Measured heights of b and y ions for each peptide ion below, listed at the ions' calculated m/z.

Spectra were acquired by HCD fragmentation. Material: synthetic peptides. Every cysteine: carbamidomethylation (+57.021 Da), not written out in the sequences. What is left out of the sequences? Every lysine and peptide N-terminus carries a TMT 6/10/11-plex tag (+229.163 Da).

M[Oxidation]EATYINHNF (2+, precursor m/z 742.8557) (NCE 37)
841.396 / 100 b5+
678.333 / 71 b4+
1068.523 / 71 b7+
954.480 / 40 b6+
417.188 / 38 y3+
660.316 / 32 b9++
577.285 / 24 b3+
506.248 / 16 b2+
280.129 / 13 y2+
531.231 / 13 y4+
377.206 / 10 b1+
603.295 / 10 b8++
166.086 / 7 y1+
644.315 / 4 y5+

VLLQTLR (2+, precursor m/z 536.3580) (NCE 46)
442.323 / 100 b2+
175.119 / 90 y1+
555.407 / 72 b3+
329.239 / 66 b1+
683.465 / 34 b4+
743.477 / 18 y6+
288.203 / 15 y2+
630.393 / 12 y5+
389.251 / 8 y3+
517.309 / 7 y4+
784.513 / 7 b5+

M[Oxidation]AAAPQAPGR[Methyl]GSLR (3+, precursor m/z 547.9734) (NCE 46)
175.119 / 100 y1+
526.802 / 100 y10++
633.357 / 90 y13++
590.317 / 66 b4+
597.839 / 46 y12++
378.727 / 42 y7++
562.320 / 41 y11++
519.280 / 35 b3+
432.257 / 25 y4+
448.243 / 25 b2+
414.246 / 24 y8++
756.448 / 15 y7+
377.206 / 13 b1+
1052.596 / 13 y10+
288.203 / 6 y2+
827.485 / 6 y8+
478.275 / 5 y9++
375.235 / 3 y3+
659.395 / 3 y6+
955.543 / 3 y9+
301.690 / 2 y5++
330.201 / 2 y6++

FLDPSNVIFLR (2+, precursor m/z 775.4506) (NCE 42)
945.552 / 100 y8+
605.350 / 67 b3+
175.119 / 31 y1+
377.239 / 30 b1+
903.477 / 25 b6+
490.323 / 12 b2+
1002.546 / 9 b7+
435.271 / 6 y3+
789.434 / 5 b5+
288.203 / 4 y2+
548.355 / 4 y4+
647.424 / 3 y5+
848.499 / 3 y7+
1060.579 / 3 y9+
1115.630 / 2 b8+
1173.663 / 2 y10+

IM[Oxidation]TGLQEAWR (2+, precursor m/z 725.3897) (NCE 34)
175.119 / 100 y1+
343.254 / 100 b1+
432.235 / 70 y3+
859.442 / 38 y7+
960.490 / 17 y8+
490.290 / 14 b2+
761.443 / 13 b5+
1018.544 / 13 b7+
1089.581 / 13 b8+
361.198 / 12 y2+
648.359 / 10 b4+
889.501 / 8 b6+
1107.525 / 8 y9+
561.278 / 7 y4+
689.337 / 7 y5+
345.172 / 6 y5++
591.337 / 5 b3+
1275.661 / 4 b9+
802.421 / 3 y6+
430.225 / 1 y7++

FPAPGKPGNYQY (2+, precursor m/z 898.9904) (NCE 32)
377.239 / 100 b1+
1252.652 / 64 y9+
1420.742 / 56 y11+
741.320 / 36 y6+
545.328 / 34 b3+
528.834 / 21 b6++
808.453 / 21 b11++
662.893 / 19 b9++
626.830 / 18 y9++
710.875 / 18 y11++
744.424 / 16 b10++
1056.661 / 14 b6+
474.291 / 11 b2+
1323.689 / 9 y10+
1098.578 / 7 y7+
1155.600 / 6 y8+
699.403 / 4 b5+
605.871 / 3 b8++
662.348 / 2 y10++
310.140 / 1 y2+
577.360 / 1 b7++
642.381 / 1 b4+
1210.735 / 1 b8+

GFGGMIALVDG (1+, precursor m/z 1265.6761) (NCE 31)
863.465 / 100 b7+
976.549 / 79 b8+
679.344 / 75 b5+
792.428 / 73 b6+
1190.644 / 37 b10+
1075.617 / 36 b9+
548.303 / 18 b4+
434.260 / 14 b2+
287.192 / 9 b1+
491.282 / 8 b3+

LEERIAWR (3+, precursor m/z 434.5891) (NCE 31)
415.735 / 100 y6++
472.297 / 57 b2+
432.235 / 30 y3+
351.214 / 24 y5++
545.319 / 22 y4+
175.119 / 20 y1+
379.224 / 18 b4++
564.324 / 16 b7++
343.254 / 15 b1+
471.285 / 15 b6++
601.339 / 13 b3+
361.198 / 10 y2+
480.257 / 4 y7++
435.766 / 3 b5++
216.621 / 2 y3++
273.163 / 1 y4++
941.562 / 1 b6+

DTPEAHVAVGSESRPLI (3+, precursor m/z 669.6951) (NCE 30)
440.722 / 100 b6++
525.775 / 49 b8++
490.256 / 44 b7++
743.377 / 31 b5+
1028.573 / 24 y10+
858.468 / 23 y8+
672.340 / 14 b4+
575.309 / 13 b9++
957.536 / 11 y9+
585.372 / 7 y5+
1127.642 / 6 y11+
603.819 / 4 b10++
801.446 / 4 y7+
342.239 / 3 y3+
345.197 / 3 b1+
446.245 / 3 b2+
632.854 / 3 y12++
668.373 / 2 y13++
714.414 / 2 y6+
880.436 / 2 b6+
647.335 / 1 b11++
711.857 / 1 b12++
833.423 / 1 b14++

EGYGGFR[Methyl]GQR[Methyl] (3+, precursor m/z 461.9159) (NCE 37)
374.215 / 100 y3+
189.135 / 78 y1+
416.234 / 68 b2+
693.341 / 51 b5+
513.267 / 48 y9++
579.298 / 30 b3+
636.319 / 25 b4+
359.213 / 24 b1+
598.307 / 14 b9++
840.409 / 11 b6+
317.193 / 9 y2+
403.225 / 8 y7++
505.766 / 8 b7++
484.757 / 6 y8++
374.714 / 4 y6++
534.277 / 4 b8++
272.669 / 2 y4++
346.204 / 2 y5++

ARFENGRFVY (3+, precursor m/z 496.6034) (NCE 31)
182.081 / 100 y1+
755.383 / 90 y6+
641.341 / 52 y5+
367.213 / 41 b4++
229.158 / 38 b2++
1031.495 / 28 y8+
424.235 / 24 b5++
452.746 / 24 b6++
584.319 / 24 y4+
884.426 / 24 y7+
281.150 / 17 y2+
530.796 / 14 b7++
301.207 / 10 b1+
302.692 / 7 b3++
604.330 / 7 b8++
653.865 / 7 b9++

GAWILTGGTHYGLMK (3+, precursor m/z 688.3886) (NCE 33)
677.422 / 100 y4+
840.485 / 66 y5+
612.340 / 49 b10++
1086.615 / 35 b9+
507.316 / 30 y2+
489.276 / 28 y6++
376.276 / 26 y1+
657.392 / 26 b4+
722.383 / 24 b12++
770.476 / 22 b5+
693.872 / 21 b11++
620.400 / 16 y3+
544.308 / 14 b3+
985.567 / 13 b8+
778.925 / 10 b13++
871.524 / 10 b6+
647.345 / 8 y10++
977.544 / 8 y6+
596.821 / 6 y9++
928.545 / 5 b7+
1192.635 / 5 y9+
358.229 / 4 b2+
568.310 / 4 y8++
703.887 / 4 y11++
853.469 / 4 y13++
539.799 / 3 y7++
844.445 / 3 b14++

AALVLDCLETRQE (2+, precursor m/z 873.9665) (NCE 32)
935.425 / 100 y7+
812.508 / 84 b6+
584.397 / 71 b4+
485.328 / 69 b3+
533.268 / 67 y4+
372.244 / 57 b2+
301.207 / 48 b1+
736.411 / 41 b11++
1163.536 / 29 y9+
697.481 / 28 b5+
800.440 / 26 b12++
1050.452 / 22 y8+
1214.665 / 22 b9+
1262.604 / 22 y10+
1446.726 / 15 y12+
972.539 / 14 b7+
1375.689 / 13 y11+
1085.623 / 11 b8+
662.310 / 8 y5+
432.220 / 6 y3+
775.394 / 6 y6+
276.119 / 5 y2+
1315.713 / 4 b10+